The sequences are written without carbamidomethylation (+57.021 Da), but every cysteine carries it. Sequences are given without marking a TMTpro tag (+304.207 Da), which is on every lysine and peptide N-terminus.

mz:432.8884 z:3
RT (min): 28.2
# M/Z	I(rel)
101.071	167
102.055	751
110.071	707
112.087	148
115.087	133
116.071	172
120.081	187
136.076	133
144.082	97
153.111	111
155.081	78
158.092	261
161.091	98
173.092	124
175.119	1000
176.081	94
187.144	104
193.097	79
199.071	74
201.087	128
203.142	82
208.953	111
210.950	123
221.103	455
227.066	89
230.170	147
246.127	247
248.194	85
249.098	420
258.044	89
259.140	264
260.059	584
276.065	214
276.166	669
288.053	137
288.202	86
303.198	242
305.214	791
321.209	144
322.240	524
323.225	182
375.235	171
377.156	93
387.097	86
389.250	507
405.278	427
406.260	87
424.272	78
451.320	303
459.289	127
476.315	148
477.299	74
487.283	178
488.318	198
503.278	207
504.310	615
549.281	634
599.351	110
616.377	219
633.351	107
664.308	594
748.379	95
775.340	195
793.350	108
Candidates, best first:
* QAEDCITR | firm, 99%
Chemical formula: C46[13C]7H90N14[15N]2O19S | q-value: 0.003 | Organism: Homo sapiens | Observed mass: 1295.643 Da | Order not fixed by the main ion series: Q1-A2
What each peak is:
175.119,y_1
276.166,y_2
389.250,y_3
549.281,y_4
664.308,y_5
793.350,y_6
504.310,b_2
633.351,b_3
748.379,b_4
158.092,y_1-NH3
259.140,y_2-NH3
775.340,y_6-H2O
487.283,b_2-NH3
405.278,a_1
476.315,a_2
101.071,imm(Q)
102.055,imm(E)
112.087,imm(R-NH3)
305.214,tag ion

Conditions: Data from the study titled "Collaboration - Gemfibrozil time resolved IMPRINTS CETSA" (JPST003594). Sample species: Homo sapiens. Digestion: trypsin. For these measurements the instrument was Q Exactive and fragmentation was done by HCD.